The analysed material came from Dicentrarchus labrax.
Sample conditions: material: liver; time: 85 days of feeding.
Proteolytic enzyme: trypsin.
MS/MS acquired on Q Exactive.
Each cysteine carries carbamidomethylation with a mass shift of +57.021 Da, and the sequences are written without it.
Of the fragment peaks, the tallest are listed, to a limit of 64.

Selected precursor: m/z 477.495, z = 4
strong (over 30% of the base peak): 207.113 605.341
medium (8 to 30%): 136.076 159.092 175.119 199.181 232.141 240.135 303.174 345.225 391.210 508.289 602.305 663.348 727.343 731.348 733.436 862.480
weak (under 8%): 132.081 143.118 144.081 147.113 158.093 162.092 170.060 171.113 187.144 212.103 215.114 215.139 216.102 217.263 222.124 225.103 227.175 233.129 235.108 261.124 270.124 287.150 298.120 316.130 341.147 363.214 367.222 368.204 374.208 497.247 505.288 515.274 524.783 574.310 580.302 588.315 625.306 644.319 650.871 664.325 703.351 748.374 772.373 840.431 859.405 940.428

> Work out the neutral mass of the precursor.
With 1.00728 as the proton mass, (m/z − 1.00728) × 4 = 1905.951 Da.

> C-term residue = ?
R (arginine).

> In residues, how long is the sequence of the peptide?
The peptide is 15 residues long.

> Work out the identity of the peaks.
175.119 y1 +R
232.141 y2 +G
345.225 y3 +L
508.289 y4 +Y
605.341 y5 +P
303.174 y5++
733.436 y6 +K
367.222 y6++
862.480 y7 +E
524.783 y8++ +W
235.108 b2 +SF
391.210 b3 +R
602.305 b5 +PN
731.348 b6 +E
859.405 b7 +Q
158.093 y1-NH3
215.114 y2-NH3
588.315 y5-NH3
580.302 y9-NH3++
207.113 a2
363.214 a3
574.310 a5
703.351 a6
143.118 internal LG-CO
171.113 internal LG
212.103 internal PN
233.129 internal PY-CO
261.124 internal PY
298.120 internal WE-H2O
316.130 internal WE
341.147 internal PNE
368.204 internal RPN
374.208 internal PYL
497.247 internal RPNE
515.274 internal FRPN
136.076 Imm-Y
159.092 Imm-W

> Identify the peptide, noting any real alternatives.
SFRPNEQWEKPYLGR
Certainty: confident

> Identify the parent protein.
Fibronectin (fn1b, A0A8C4NUH6), residues 56 to 70.

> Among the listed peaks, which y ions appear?
y1, y2, y3, y4, y5, y6, y7 and y8.